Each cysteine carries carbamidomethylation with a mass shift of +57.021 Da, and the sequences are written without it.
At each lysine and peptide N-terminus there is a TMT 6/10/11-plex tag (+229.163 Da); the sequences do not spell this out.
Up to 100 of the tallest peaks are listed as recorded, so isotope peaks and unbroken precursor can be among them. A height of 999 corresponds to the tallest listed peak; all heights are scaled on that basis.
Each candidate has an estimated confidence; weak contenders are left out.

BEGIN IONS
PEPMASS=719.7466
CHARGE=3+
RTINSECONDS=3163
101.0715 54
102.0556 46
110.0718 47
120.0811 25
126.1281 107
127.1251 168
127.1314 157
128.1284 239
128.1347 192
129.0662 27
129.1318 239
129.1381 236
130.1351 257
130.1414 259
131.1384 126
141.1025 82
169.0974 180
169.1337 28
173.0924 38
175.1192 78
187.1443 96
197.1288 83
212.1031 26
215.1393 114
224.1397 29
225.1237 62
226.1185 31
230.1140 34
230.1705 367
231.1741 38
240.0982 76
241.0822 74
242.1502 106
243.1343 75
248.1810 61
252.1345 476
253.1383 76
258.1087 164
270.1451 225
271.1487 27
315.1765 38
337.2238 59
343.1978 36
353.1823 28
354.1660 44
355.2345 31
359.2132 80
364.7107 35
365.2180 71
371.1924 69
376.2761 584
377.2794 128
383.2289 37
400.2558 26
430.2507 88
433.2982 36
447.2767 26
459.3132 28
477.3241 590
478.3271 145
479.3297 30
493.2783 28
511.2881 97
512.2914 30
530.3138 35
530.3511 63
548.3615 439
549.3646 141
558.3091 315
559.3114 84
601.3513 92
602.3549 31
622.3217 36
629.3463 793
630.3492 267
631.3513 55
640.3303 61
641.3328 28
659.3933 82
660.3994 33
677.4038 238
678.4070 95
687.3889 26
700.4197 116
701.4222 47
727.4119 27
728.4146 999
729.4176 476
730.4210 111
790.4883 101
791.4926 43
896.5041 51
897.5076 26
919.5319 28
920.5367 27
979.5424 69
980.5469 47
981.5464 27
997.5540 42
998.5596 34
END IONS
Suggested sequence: EAQAVPATLQELEATK
Estimated confidence: 0.99
Calculated mass: 2156.2094 Da
Source protein: Plectin (Plec, Q9QXS1)
Protein positions: 1259-1274
Protein's organism: Mus musculus
Order not shown by the fragments: P6-A7, L9-Q10
Peak labels: 376.2761 y1, 477.3241 y2, 548.3615 y3, 677.4038 y4, 790.4883 y5, 919.5319 y6, 359.2132 b1, 430.2507 b2, 558.3091 b3, 629.3463 b4, 728.4146 b5, 896.5041 b7, 997.5540 b8, 459.3132 y2-18, 530.3511 y3-18, 659.3933 y4-18, 979.5424 b8-18, 530.3138 a3, 601.3513 a4, 700.4197 a5, 141.1025 int(PA-28), 169.0974 int(PA), 169.1337 int(VP-28), 173.0924 int(AT), 187.1443 int(TL-28), 197.1288 int(VP), 215.1393 int(TL), 225.1237 int(EL-18), 230.1140 int(QE-28), 240.0982 int(QE-18), 242.1502 int(LQ), 243.1343 int(EL), 252.1345 int(PAT-18), 258.1087 int(QE), 270.1451 int(PAT), 343.1978 int(TLQ), 353.1823 int(LQE-18), 371.1924 int(LQE), 383.2289 int(PATL), 511.2881 int(PATLQ), 640.3303 int(PATLQE), 101.0715 Q immonium, 102.0556 E immonium, 230.1705 intact tag, 126.1281 reporter, 127.1251 reporter, 127.1314 reporter, 128.1284 reporter, 128.1347 reporter, 129.1318 reporter, 129.1381 reporter, 130.1351 reporter, 130.1414 reporter, 131.1384 reporter, 231.1741 intact tag M+1, 253.1383 int(PAT-18) M+1, 271.1487 int(PAT) M+1, 377.2794 y1 M+1, 478.3271 y2 M+1, 479.3297 y2 M+2, 512.2914 int(PATLQ) M+1, 549.3646 y3 M+1, 559.3114 b3 M+1, 602.3549 a4 M+1, 630.3492 b4 M+1, 631.3513 b4 M+2, 641.3328 int(PATLQE) M+1, 660.3994 y4-18 M+1, 678.4070 y4 M+1, 701.4222 a5 M+1, 729.4176 b5 M+1, 730.4210 b5 M+2, 791.4926 y5 M+1, 897.5076 b7 M+1, 920.5367 y6 M+1, 980.5469 b8-18 M+1, 981.5464 b8-18 M+2, 998.5596 b8 M+1

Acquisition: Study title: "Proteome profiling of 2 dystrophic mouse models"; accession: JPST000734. Material from Mus musculus was analysed. Proteolysis was carried out with trypsin. Acquisition: HCD on Q Exactive.